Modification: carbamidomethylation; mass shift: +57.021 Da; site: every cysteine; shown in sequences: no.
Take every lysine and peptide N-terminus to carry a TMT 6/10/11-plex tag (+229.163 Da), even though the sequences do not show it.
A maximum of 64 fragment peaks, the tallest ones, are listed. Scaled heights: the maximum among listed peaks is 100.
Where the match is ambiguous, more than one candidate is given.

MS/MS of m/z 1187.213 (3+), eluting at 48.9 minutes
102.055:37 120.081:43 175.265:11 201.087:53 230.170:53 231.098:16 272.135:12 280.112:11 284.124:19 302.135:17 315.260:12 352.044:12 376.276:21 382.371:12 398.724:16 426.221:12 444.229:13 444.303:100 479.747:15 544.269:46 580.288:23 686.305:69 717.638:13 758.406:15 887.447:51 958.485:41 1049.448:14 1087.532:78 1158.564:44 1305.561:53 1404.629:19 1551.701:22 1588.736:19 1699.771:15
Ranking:
1. LTPGCEAEAETEAICFFVQQFTDMEHNR: 90%
Mods: only the fixed ones
Chemical formula: C150[13C]4H232N39[15N]O51S3
Backbone bonds with an ion: 13 of 27
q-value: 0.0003
From protein: Fatty acid synthase (FASN, P49327)
Residues: 2355-2382
Species: Homo sapiens
Fragment assignments:
| m/z | ion |
|---|---|
| 102.06 | E immonium |
| 120.08 | F immonium |
| 201.09 | internal EA |
| 230.17 | tag ion |
| 231.10 | internal ET |
| 272.14 | y2-NH3 |
| 284.12 | internal AET-H2O |
| 302.14 | internal AET |
| 315.26 | a1 |
| 426.22 | y3 |
| 444.30 | b2 |
| 686.31 | y5 |
| 758.41 | b5 |
| 887.45 | b6 |
| 958.49 | b7 |
| 1049.45 | y8 |
| 1087.53 | b8 |
| 1158.56 | b9 |
| 1305.56 | y10 |
| 1404.63 | y11 |
| 1551.70 | y12 |
| 1588.74 | b13 |

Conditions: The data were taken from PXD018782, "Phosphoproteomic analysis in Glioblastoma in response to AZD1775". Species: Homo sapiens. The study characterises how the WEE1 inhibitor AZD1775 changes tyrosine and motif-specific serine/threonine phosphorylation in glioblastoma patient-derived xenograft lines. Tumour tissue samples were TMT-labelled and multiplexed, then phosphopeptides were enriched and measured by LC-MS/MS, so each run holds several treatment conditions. The digestion used trypsin. The data were collected using HCD fragmentation.